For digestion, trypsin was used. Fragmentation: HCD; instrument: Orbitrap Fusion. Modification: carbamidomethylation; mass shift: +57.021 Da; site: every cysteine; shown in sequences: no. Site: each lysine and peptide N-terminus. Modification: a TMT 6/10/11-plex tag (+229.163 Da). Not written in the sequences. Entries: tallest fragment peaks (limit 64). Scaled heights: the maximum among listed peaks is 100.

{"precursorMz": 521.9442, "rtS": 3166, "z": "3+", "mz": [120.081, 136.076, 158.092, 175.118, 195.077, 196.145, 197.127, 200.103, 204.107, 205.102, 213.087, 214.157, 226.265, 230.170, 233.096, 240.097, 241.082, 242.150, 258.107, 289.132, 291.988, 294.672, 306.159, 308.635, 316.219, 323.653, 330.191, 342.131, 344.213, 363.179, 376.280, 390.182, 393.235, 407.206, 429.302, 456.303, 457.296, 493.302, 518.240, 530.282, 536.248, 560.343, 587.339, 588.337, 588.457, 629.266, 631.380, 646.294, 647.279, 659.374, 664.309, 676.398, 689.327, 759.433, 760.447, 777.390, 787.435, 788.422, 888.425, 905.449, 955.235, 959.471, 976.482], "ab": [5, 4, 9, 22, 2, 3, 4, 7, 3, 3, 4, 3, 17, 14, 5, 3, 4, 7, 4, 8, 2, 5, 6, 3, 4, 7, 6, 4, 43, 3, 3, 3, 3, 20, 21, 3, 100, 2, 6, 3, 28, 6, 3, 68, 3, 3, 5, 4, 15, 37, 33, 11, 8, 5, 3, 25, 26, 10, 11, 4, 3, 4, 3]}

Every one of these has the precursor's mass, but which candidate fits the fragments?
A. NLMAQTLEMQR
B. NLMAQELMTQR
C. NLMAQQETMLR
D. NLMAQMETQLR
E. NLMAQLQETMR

Candidate E, NLMAQLQETMR.

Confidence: almost certain, 99%
Labelled peaks: 158.092: y1-NH3; 175.118: y1; 200.103: internal AQ; 204.107: y3^2; 205.102: internal TM-CO; 214.157: internal QL-CO; 230.170: whole tag; 233.096: internal TM; 240.097: internal QE-H2O; 242.150: internal QL; 258.107: internal QE; 289.132: y2-NH3; 306.159: y2; 316.219: a1; 323.653: y5-H2O^2; 344.213: b1; 390.182: y3-NH3; 407.206: y3; 429.302: a2; 457.296: b2; 518.240: y4-H2O; 536.248: y4; 560.343: a3; 588.337: b3; 631.380: a4; 646.294: y5-H2O; 647.279: y5-NH3; 659.374: b4; 664.309: y5; 759.433: a5; 777.390: y6; 787.435: b5; 888.425: y7-NH3; 905.449: y7; 976.482: y8